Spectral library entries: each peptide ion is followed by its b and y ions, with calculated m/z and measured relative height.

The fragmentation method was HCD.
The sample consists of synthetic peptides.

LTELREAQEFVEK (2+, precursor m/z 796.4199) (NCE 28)
147.113, 0.67 <y1+>
276.155, 1.00 <y2+>
375.224, 0.33 <y3+>
522.292, 0.33 <y4+>
535.777, 0.33 <b9++>
624.833, 0.67 <y10++>
1070.548, 1.00 <b9+>
1217.616, 0.67 <b10+>
1316.684, 1.00 <b11+>
1445.727, 0.67 <b12+>

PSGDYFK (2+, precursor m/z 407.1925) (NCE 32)
147.113, 0.63 <y1+>
185.092, 0.23 <b2+>
242.114, 0.05 <b3+>
294.181, 0.76 <y2+>
357.140, 0.44 <b4+>
457.245, 0.30 <y3+>
520.204, 0.11 <b5+>
572.271, 0.05 <y4+>
629.293, 0.26 <y5+>
716.325, 1.00 <y6+>

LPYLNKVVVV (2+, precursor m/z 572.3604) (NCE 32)
118.086, 0.29 <y1+>
211.144, 0.46 <b2+>
217.155, 1.00 <y2+>
316.223, 0.04 <y3+>
374.207, 0.45 <b3+>
414.753, 0.27 <b7++>
464.287, 0.33 <b8++>
487.292, 0.13 <b4+>
513.821, 0.08 <b9++>
515.818, 1.00 <y9++>
543.386, 0.08 <y5+>
601.334, 0.17 <b5+>
657.429, 0.21 <y6+>
729.429, 0.39 <b6+>
770.513, 0.30 <y7+>
828.498, 0.64 <b7+>
927.566, 0.89 <b8+>
933.577, 0.33 <y8+>
1026.635, 0.15 <b9+>
1030.630, 0.11 <y9+>

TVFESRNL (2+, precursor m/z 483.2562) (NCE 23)
201.123, 0.31 <b2+>
348.192, 0.03 <b3+>
383.198, 0.18 <y6++>
402.246, 0.01 <y3+>
432.732, 0.02 <y7++>
477.234, 0.01 <b4+>
489.278, 0.13 <y4+>
618.321, 0.14 <y5+>
720.367, 0.01 <b6+>
765.389, 1.00 <y6+>
864.457, 0.01 <y7+>

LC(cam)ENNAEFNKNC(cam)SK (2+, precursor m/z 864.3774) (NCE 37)
147.113, 0.20 <y1+>
234.145, 0.44 <y2+>
274.122, 1.00 <b2+>
394.175, 0.64 <y3+>
403.165, 0.26 <b3+>
508.218, 1.00 <y4+>
517.208, 0.10 <b4+>
636.313, 0.46 <y5+>
750.356, 0.58 <y6+>
807.835, 0.19 <y13++>
897.425, 1.00 <y7+>
1026.467, 0.64 <y8+>
1097.504, 0.52 <y9+>
1211.547, 0.12 <y10+>
1325.590, 0.07 <y11+>

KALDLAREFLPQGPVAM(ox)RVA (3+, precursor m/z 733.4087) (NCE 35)
189.123, 0.06 <y2+>
200.139, 0.42 <b2+>
313.223, 0.21 <b3+>
345.224, 0.15 <y3+>
380.213, 0.36 <y7++>
384.740, 0.06 <b7++>
408.723, 0.09 <y8++>
428.250, 0.39 <b4+>
449.261, 0.24 <b8++>
472.753, 0.03 <y9++>
492.260, 0.15 <y4+>
521.279, 0.79 <y10++>
522.795, 0.76 <b9++>
541.334, 0.09 <b5+>
563.297, 0.58 <y5+>
579.338, 0.82 <b10++>
627.864, 0.24 <b11++>
662.365, 0.18 <y6+>
691.893, 0.15 <b12++>
720.404, 0.18 <b13++>
759.418, 0.52 <y7+>
768.473, 0.06 <b7+>
793.927, 0.06 <y14++>
816.440, 1.00 <y8+>
818.464, 0.21 <b15++>
829.446, 0.15 <y15++>
853.983, 0.64 <b16++>
885.988, 0.21 <y16++>
897.515, 0.15 <b8+>
943.501, 0.27 <y17++>
944.498, 0.33 <y9+>
1000.043, 0.33 <y18++>
1035.562, 0.36 <y19++>
1041.551, 0.48 <y10+>
1044.584, 0.36 <b9+>
1157.668, 0.73 <b10+>

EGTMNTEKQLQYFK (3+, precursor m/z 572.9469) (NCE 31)
147.113, 0.34 <y1+>
187.071, 0.03 <b2+>
294.181, 0.39 <y2+>
457.245, 0.38 <y3+>
477.774, 0.22 <y7++>
542.295, 0.08 <y8++>
585.303, 0.36 <y4+>
592.819, 0.48 <y9++>
649.841, 1.00 <y10++>
698.387, 0.42 <y5+>
715.361, 0.43 <y11++>
765.885, 0.16 <y12++>
794.395, 0.20 <y13++>
826.446, 0.28 <y6+>
954.541, 0.18 <y7+>
1083.583, 0.08 <y8+>
1184.631, 0.02 <y9+>